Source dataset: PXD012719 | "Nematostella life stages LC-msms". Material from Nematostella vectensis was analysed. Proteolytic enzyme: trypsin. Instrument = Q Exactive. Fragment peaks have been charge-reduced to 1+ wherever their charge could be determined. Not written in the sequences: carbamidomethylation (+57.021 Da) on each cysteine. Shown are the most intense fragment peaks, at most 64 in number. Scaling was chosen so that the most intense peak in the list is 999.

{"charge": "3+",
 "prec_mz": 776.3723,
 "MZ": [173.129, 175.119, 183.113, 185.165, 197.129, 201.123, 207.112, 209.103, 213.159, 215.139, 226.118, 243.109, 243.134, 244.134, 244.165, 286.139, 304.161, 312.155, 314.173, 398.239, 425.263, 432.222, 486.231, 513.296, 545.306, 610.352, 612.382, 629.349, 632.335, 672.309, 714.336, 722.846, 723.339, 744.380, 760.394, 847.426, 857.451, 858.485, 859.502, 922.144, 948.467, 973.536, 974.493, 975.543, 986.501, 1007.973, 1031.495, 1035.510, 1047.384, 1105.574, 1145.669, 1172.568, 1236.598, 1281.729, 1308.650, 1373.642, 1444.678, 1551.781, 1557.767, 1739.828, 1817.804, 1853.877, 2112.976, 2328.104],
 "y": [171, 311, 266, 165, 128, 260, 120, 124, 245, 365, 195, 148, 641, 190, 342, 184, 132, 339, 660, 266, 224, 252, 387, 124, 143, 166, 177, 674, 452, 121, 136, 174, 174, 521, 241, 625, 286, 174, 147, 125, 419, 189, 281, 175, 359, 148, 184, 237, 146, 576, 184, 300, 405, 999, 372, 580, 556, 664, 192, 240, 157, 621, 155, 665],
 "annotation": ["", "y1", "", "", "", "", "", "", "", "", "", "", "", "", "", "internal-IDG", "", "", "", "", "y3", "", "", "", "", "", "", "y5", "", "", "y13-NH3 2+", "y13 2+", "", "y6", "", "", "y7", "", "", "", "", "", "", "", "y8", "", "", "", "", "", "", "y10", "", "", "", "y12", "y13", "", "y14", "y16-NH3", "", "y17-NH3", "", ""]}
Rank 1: AAENANQAIASNGEEIDGFHIR
Match confidence: probable
Modifications: none
Molecular formula: C97H151N31O36
Calculated mass: 2326.0938 Da
Precursor error: +0.5 ppm
Cleavages seen: 10 of 21
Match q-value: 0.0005
Measured neutral mass: 2326.095 Da